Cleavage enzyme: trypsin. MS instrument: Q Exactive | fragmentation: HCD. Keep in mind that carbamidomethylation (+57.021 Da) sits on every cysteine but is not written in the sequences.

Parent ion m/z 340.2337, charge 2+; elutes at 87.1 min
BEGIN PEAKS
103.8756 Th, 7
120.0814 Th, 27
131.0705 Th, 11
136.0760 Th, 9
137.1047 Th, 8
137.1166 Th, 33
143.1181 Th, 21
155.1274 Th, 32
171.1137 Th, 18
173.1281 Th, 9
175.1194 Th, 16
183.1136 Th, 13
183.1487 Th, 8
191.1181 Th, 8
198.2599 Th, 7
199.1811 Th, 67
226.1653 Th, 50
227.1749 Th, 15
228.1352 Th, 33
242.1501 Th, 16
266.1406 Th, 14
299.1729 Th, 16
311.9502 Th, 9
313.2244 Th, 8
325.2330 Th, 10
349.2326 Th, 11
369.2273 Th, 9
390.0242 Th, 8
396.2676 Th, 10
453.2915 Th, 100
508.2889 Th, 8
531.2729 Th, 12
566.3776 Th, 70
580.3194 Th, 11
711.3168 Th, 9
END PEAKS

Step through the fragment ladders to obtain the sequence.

The precursor sits at m/z 340.2337 with charge 2+, so the neutral mass is 678.453 Da.

The y series goes from the C-terminus, and its starting value is water plus a proton (19.018):
y1 155.1274: +136.1096 = K(+8.01)
y2 226.1653: +71.0379 = A
y3 325.2330: +99.0677 = V
y4 396.2676: +71.0346 = A
y5 453.2915: +57.0239 = G
y6 566.3776: +113.0861 = L/I
From the last y ion to the intact peptide (MH+): 113.08 = L/I

The matched peptide reads ILGAVAK[Label:13C(6)15N(2)] and has a calculated mass of 678.452 Da. These steps cannot tell L from I.

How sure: 0.85
Could also be: IIGAVAK[Label:13C(6)15N(2)] [0.10]
Fragment assignments, assuming the first: 137.1166 y1-H2O, 143.1181 internal LG-CO, 155.1274 y1, 171.1137 internal LG, 199.1811 a2, 226.1653 y2, 227.1749 b2, 228.1352 internal GAV, 242.1501 internal LGA, 299.1729 internal GAVA, 325.2330 y3, 396.2676 y4, 453.2915 y5, 566.3776 y6